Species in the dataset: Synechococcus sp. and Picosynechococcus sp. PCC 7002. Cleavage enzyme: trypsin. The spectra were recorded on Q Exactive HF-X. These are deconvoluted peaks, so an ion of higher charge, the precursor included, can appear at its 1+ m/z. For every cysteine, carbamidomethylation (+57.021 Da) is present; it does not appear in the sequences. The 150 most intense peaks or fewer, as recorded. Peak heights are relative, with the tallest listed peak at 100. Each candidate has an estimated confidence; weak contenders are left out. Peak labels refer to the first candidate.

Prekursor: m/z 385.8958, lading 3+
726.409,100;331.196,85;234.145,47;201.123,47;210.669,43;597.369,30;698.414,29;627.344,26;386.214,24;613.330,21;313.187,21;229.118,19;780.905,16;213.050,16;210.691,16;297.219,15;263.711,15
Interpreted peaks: 201.123 -> a2 | 229.118 -> b2 | 234.145 -> y2 | 313.187 -> y3-H2O | 331.196 -> y3 | 613.330 -> b5 | 698.414 -> a6 | 726.409 -> b6
Leading candidate: VELRDIVPSK
Confidence: 0.99
Calculated mass: 1154.6659 Da | Error: -0.3 ppm | Bonds covered: 5 of 9 | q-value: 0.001 | Precursor neutral mass: 1154.666 Da | Residues the ladder does not order: V1-E2, L3-D5, S9-K10